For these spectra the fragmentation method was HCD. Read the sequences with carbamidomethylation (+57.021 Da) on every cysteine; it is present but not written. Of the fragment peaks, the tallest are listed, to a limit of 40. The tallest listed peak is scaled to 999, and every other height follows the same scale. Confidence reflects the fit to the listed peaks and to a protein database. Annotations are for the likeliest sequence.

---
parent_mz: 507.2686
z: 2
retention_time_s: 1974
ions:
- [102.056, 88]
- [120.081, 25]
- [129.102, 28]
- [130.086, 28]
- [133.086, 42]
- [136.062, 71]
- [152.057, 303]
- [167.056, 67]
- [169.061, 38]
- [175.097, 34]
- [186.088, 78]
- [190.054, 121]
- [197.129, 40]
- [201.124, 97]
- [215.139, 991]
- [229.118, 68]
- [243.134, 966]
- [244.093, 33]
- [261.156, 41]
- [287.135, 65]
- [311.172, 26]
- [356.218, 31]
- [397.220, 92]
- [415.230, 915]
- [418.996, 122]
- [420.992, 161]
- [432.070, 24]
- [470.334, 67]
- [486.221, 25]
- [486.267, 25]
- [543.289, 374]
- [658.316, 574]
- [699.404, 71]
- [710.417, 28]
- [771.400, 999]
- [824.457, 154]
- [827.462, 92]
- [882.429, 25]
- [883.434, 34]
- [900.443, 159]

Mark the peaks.
immonium E (102.056); y1-18 (129.102); y1-17 (130.086); internal LD-28 (201.124); a2 (215.139); internal LD (229.118); b2 (243.134); internal DGA (244.093); y3 (261.156); b3 (356.218); y5 (415.230); y6 (486.267); y7 (543.289); y8 (658.316); y9 (771.400); y10-18 (882.429); y10 (900.443)

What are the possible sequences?
LELDGAPGGGK
Posterior probability: 99%

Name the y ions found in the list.
y3, y5, y6, y7, y8, y9 and y10.

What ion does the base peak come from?
The ion y9 accounts for m/z 771.400: the last 9 residues (LDGAPGGGK), charge 1+.

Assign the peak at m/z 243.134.
The peak at m/z 243.134 belongs to b2, i.e. the first 2 residues (LE), charge 1+.